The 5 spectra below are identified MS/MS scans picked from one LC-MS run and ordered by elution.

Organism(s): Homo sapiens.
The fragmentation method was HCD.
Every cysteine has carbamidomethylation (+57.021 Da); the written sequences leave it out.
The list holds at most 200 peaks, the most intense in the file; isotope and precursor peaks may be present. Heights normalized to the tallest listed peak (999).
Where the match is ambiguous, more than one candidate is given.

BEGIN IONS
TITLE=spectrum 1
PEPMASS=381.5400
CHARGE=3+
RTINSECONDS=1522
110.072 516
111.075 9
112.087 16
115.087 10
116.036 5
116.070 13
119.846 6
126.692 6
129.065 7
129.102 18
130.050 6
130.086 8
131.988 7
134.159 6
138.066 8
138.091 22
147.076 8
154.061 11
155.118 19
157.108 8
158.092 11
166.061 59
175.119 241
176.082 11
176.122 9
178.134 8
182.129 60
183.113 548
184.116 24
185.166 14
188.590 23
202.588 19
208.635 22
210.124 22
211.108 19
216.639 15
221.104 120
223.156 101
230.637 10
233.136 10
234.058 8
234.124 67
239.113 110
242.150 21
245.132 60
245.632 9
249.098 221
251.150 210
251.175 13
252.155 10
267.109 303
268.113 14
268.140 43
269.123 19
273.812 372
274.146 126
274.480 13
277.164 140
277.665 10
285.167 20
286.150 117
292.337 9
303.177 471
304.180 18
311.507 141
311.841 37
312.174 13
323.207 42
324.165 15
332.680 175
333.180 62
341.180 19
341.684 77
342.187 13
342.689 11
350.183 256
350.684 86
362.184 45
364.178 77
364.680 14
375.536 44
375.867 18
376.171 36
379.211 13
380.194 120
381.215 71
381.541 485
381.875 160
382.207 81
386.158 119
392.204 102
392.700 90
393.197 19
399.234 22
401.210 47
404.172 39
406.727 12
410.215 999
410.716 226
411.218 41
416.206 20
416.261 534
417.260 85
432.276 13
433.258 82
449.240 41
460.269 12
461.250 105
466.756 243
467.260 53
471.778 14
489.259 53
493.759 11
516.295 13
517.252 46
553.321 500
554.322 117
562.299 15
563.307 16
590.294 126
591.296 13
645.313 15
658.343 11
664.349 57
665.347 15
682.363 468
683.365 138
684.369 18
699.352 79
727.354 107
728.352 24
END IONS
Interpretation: [Gln->pyro-Glu]-QVLHEHIQR
Conf.: 0.99
Other candidates: nothing close
Molecular formula: C50H79N17O14 | Species: Homo sapiens | Measured neutral mass: 1141.598 Da
Marked peaks: y6²⁺ 410.215, a2 183.113, y3 416.261, imm H 110.072, y4 553.321, precursor³⁺ 381.541, y2 303.177, y5 682.363, y6³⁺ 273.812, int(HE) 267.109, y7²⁺ 466.756, y1 175.119, y6²⁺ M+1 410.716, int(HE-H2O) 249.098, int(LH) 251.150, y5-H2O²⁺ 332.680, precursor³⁺ M+1 381.875, y7³⁺ 311.507, y4²⁺ 277.164, y5 M+1 683.365, y6³⁺ M+1 274.146, b5 590.294, int(LHE) 380.194, y4 M+1 554.322, y2-NH3 286.150, int(HE-CO) 239.113, b6 727.354, b4 461.250, int(LH-CO) 223.156, y3 M+1 417.260, a4 433.258, precursor³⁺ M+2 382.207, a6 699.352, y5²⁺ 341.684, b6²⁺ 364.178, y5-H2O²⁺ M+1 333.180, y5-H2O 664.349, y7²⁺ M+1 467.260, y6-H2O²⁺ 401.210, int(LHEH) 517.252, int(LHE-H2O) 362.184, precursor-H2O³⁺ 375.536, y6²⁺ M+2 411.218, y7³⁺ M+1 311.841, a2 M+1 184.116, b6 M+1 728.352, y3²⁺ 208.635, y3-NH3 399.234, int(IQ) 242.150, y2-H2O 285.167, b2 211.108, precursor-H2O³⁺ M+1 375.867, y5 M+2 684.369, y2 M+1 304.180, imm R-NH3 112.087, y5-H2O M+1 665.347, a5 562.299, int(HE) M+1 268.113, b6²⁺ M+1 364.680, y5²⁺ M+1 342.187, y7³⁺ M+2 312.174, y8²⁺ 516.295, y6³⁺ M+2 274.480, int(HIQ) 379.211, b5 M+1 591.296, y5²⁺ M+2 342.689, y1-NH3 158.092, int(LH) M+1 252.155, y4²⁺ M+1 277.665, imm H M+1 111.075, y1 M+1 176.122, y1-H2O 157.108

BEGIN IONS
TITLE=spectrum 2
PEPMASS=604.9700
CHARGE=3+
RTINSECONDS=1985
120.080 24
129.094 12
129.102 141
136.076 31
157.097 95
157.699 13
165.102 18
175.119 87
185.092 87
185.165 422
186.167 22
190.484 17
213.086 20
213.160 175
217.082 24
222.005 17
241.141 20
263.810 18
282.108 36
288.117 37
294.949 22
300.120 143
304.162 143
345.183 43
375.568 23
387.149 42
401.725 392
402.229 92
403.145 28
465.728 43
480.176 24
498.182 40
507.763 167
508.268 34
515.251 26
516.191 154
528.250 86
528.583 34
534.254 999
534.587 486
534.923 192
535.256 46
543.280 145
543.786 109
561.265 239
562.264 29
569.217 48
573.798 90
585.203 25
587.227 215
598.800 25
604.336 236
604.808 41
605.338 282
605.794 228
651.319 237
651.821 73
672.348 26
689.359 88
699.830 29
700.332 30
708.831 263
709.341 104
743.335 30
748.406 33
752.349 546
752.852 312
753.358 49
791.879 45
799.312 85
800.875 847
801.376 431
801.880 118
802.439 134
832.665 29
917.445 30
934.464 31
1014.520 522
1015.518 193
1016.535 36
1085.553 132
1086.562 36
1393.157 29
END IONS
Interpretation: VLPSDSEAPDLKQEER
Conf.: 0.99
Other candidates: nothing close
Molecular formula: C76H125N21O30 | Species: Homo sapiens | Measured neutral mass: 1811.888 Da
Marked peaks: y14³⁺ 534.254, y14²⁺ 800.875, y13²⁺ 752.349, y8 1014.520, y14³⁺ M+1 534.587, y14²⁺ M+1 801.376, a2 185.165, y6²⁺ 401.725, y13²⁺ M+1 752.852, y12²⁺ 708.831, y4 561.265, y11²⁺ 651.319, int(PSDSEA) 587.227, y8 M+1 1015.518, y14³⁺ M+2 534.923, b2 213.160, y8²⁺ 507.763, int(PSDSE) 516.191, y9²⁺ 543.280, y2 304.162, int(PSD) 300.120, y6 802.439, y9 1085.553, y14²⁺ M+2 801.880, y9²⁺ M+1 543.786, int(PS-CO) 157.097, y6²⁺ M+1 402.229, y5 689.359, int(PS) 185.092, y1 175.119, y11²⁺ M+1 651.821, y13²⁺ M+2 753.358, y14³⁺ M+3 535.256, y14-H2O²⁺ 791.879, y5²⁺ 345.183, int(QEE) 387.149, int(SEA) 288.117, y9 M+1 1086.562, int(PSD-H2O) 282.108, y8²⁺ M+1 508.268, y12-H2O²⁺ M+1 700.332, y13-H2O²⁺ 743.335, y4 M+1 562.264, y12-H2O²⁺ 699.830, int(DSEA) 403.145, y10-H2O²⁺ 598.800, int(SE) 217.082, a2 M+1 186.167, int(PD) 213.086

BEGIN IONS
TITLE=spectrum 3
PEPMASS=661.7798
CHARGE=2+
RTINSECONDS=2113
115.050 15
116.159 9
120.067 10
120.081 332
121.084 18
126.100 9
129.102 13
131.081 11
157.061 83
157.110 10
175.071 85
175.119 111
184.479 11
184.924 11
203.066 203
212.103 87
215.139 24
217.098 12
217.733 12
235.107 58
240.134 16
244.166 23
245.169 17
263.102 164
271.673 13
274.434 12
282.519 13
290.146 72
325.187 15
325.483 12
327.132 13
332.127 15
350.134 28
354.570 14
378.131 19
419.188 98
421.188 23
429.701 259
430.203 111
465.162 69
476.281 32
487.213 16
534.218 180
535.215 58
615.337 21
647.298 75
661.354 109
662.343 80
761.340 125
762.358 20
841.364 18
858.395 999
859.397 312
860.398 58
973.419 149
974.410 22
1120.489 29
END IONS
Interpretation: SDFDPNIDEDR
Conf.: 0.99
Other candidates: nothing close
Molecular formula: C54H79N15O24 | Species: Homo sapiens | Measured neutral mass: 1321.545 Da
Marked peaks: y7 858.395, imm F 120.081, y7 M+1 859.397, y7²⁺ 429.701, b2 203.066, y4 534.218, int(DF) 263.102, y8 973.419, y6 761.340, y7²⁺ M+1 430.203, y1 175.119, y3 419.188, int(PN) 212.103, a2 175.071, y5 647.298, y2 290.146, b4 465.162, int(DF-CO) 235.107, y7 M+2 860.398, y9 1120.489, b3 350.134, y7-NH3²⁺ 421.188, int(DFD) 378.131, imm F M+1 121.084, y7-NH3 841.364, y8²⁺ 487.213, b3-H2O 332.127, int(PNI) 325.187, int(DPN) 327.132

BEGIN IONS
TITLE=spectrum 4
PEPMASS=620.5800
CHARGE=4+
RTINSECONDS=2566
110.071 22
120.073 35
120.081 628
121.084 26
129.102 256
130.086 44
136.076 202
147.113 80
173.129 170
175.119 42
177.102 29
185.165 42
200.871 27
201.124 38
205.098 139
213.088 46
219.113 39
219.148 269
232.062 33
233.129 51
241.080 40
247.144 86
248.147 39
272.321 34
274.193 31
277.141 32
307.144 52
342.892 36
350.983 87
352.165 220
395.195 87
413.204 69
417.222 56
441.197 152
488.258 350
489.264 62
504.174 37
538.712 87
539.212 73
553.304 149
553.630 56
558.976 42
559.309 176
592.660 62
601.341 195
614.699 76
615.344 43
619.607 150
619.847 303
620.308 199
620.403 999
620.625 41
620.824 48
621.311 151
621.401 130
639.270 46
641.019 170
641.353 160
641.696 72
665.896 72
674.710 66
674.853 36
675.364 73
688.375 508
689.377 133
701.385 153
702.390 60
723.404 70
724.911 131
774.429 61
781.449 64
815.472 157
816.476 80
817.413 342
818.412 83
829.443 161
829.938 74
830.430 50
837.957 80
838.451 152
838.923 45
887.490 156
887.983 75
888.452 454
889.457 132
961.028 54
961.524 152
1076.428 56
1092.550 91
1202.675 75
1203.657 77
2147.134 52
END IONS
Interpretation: NDQKVRKEGGKFGFAESIANQR
Conf.: 0.90
Other candidates: nothing close
Molecular formula: C106H171N35O34 | Species: Homo sapiens | Measured neutral mass: 2478.291 Da
Marked peaks: imm F 120.081, y6 688.375, y8 888.452, y4 488.258, y7 817.413, int(FGF) 352.165, y5 601.341, y6 M+1 689.377, y8 M+1 889.457, y10 1092.550, y7 M+1 818.412, y4 M+1 489.264, y3 417.222, y1 175.119, imm F M+1 121.084

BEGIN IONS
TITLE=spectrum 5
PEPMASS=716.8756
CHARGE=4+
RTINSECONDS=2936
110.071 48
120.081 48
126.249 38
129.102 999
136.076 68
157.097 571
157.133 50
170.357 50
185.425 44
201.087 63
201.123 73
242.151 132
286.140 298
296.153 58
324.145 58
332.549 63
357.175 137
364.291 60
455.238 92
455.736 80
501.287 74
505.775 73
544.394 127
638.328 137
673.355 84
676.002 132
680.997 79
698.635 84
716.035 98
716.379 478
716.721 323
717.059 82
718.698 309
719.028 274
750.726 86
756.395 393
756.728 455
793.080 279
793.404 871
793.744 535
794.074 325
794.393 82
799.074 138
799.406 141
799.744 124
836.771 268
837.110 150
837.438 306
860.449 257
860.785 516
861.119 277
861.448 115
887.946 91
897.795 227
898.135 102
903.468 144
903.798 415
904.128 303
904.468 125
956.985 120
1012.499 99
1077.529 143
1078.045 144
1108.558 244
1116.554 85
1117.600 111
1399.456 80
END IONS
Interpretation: GVEALQLLEHEQATTQDNLDDKLRK
Conf.: 0.90
Other candidates: nothing close
Molecular formula: C121H202N36O44 | Species: Homo sapiens | Measured neutral mass: 2863.473 Da
Marked peaks: a2 129.102, b2 157.097, y22³⁺ M+1 860.785, y19³⁺ M+1 756.728, y23³⁺ M+1 903.798, y19³⁺ 756.395, y18³⁺ 718.698, y21³⁺ M+2 837.438, y23³⁺ M+2 904.128, b3 286.140, y22³⁺ M+2 861.119, y18³⁺ M+1 719.028, y21³⁺ 836.771, y22³⁺ 860.449, y21³⁺ M+1 837.110, y23³⁺ 903.468, y18²⁺ 1077.529, y20³⁺ M+1 799.406, y20³⁺ 799.074, b4 357.175, int(LQ) 242.151, y4 544.394, y23³⁺ M+3 904.468, y20³⁺ M+2 799.744, y22³⁺ M+3 861.448, y17-NH3²⁺ 1012.499, y15²⁺ 887.946, y11²⁺ 673.355, y17³⁺ 680.997, y8²⁺ 501.287, int(EA) 201.087, imm H 110.071